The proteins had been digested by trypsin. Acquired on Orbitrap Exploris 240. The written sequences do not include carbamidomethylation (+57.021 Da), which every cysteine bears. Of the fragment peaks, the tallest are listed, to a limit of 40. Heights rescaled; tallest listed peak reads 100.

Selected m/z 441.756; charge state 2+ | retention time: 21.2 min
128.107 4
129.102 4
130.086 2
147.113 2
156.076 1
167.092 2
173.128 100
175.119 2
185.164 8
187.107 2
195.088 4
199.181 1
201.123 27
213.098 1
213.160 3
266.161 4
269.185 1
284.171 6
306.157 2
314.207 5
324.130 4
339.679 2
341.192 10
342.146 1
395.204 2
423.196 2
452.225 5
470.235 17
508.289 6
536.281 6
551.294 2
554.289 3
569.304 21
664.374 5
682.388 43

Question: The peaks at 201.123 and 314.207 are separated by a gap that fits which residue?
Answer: The peaks are 113.084 apart, matching leucine or isoleucine (L/I) with residue mass 113.084.

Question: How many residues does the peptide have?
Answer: It contains 8 residues.

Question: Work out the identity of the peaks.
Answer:
  147.113 y1+
  284.171 y2+
  341.192 y3+
  470.235 y4+
  569.304 y5+
  682.388 y6+
  201.123 b2+
  314.207 b3+
  129.102 y1-H2O+
  130.086 y1-NH3+
  266.161 y2-H2O+
  452.225 y4-H2O+
  551.294 y5-H2O+
  664.374 y6-H2O+
  173.128 a2+
  167.092 int GH-CO
  185.164 int LV-CO
  195.088 int GH
  213.160 int LV
  324.130 int EGH
  423.196 int VEGH

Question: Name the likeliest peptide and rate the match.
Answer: SILVEGHK [0.99]

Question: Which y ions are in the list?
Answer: y1, y2, y3, y4, y5 and y6.

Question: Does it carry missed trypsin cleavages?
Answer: No site was missed.

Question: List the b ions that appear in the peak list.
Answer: b2 and b3.

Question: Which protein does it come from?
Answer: Chaperonin GroEL (groEL, Q5ZXP3, Legionella pneumophila), residues 97 to 104.